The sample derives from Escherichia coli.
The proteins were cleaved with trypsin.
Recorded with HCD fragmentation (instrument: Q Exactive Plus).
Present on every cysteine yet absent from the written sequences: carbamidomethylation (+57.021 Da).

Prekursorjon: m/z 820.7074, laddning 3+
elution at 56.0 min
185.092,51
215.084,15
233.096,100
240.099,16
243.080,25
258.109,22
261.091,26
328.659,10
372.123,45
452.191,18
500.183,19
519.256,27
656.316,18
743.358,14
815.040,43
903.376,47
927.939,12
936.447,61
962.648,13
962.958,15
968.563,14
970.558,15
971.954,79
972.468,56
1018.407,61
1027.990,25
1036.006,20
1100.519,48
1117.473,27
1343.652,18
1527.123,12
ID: EMEQAGLRPSLMVDCSHGNSNK
Assignment confidence: probable
Mods: only the fixed ones; Theoretical neutral mass: 2459.0992 Da; Share of listed intensity explained: 83%; Species: Escherichia coli; Precursor neutral mass: 2459.100 Da
Explained peaks: 233.096 = a2; 971.954 = y18^2+; 1018.407 = y9; 936.447 = y17^2+; 185.092 = int PS; 1100.519 = y20^2+; 903.376 = y8; 372.123 = b3-H2O; 815.040 = prec-NH3^3+; 519.256 = y5; 1117.473 = y10; 261.091 = b2; 243.080 = b2-H2O; 258.109 = int EQ; 1036.006 = y19^2+; 500.183 = b4-H2O; 1343.652 = b12; 656.316 = y6; 452.191 = y8^2+; 240.099 = int EQ-H2O; 962.958 = y18-H2O^2+; 927.939 = y17-NH3^2+; 328.659 = y6^2+